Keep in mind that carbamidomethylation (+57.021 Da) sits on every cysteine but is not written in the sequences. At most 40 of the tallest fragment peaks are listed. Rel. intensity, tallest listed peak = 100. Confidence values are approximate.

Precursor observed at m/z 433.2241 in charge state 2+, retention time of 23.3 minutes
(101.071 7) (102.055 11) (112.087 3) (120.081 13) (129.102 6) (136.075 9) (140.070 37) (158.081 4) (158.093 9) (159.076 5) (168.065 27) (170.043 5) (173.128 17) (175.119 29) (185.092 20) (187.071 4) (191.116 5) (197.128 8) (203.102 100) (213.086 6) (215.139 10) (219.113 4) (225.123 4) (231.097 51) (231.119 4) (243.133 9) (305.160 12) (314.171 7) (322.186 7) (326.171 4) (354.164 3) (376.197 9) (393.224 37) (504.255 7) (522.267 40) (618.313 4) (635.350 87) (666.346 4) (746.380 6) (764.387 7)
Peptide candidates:
- TELEAFR | high
Modified residues: none
Bonds covered: 6 of 6
Taxon: Salmo salar
Annotated peaks:
175.119  y1
322.186  y2
393.224  y3
522.267  y4
635.350  y5
764.387  y6
231.097  b2
158.093  y1-NH3
305.160  y2-NH3
376.197  y3-NH3
504.255  y4-H2O
746.380  y6-H2O
213.086  b2-H2O
326.171  b3-H2O
203.102  a2
191.116  int. AF-CO
215.139  int. EL-CO
219.113  int. AF
225.123  int. EL-H2O
243.133  int. EL
314.171  int. LEA
102.055  imm(E)
112.087  imm(R-NH3)
120.081  imm(F)

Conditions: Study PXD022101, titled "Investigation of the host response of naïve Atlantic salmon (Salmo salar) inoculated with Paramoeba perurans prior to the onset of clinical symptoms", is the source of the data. The origin of the sample is Salmo salar. Sample conditions: material: blood serum. Digestion of the proteins employed trypsin. Mass spectrometer Q Exactive, fragmentation HCD.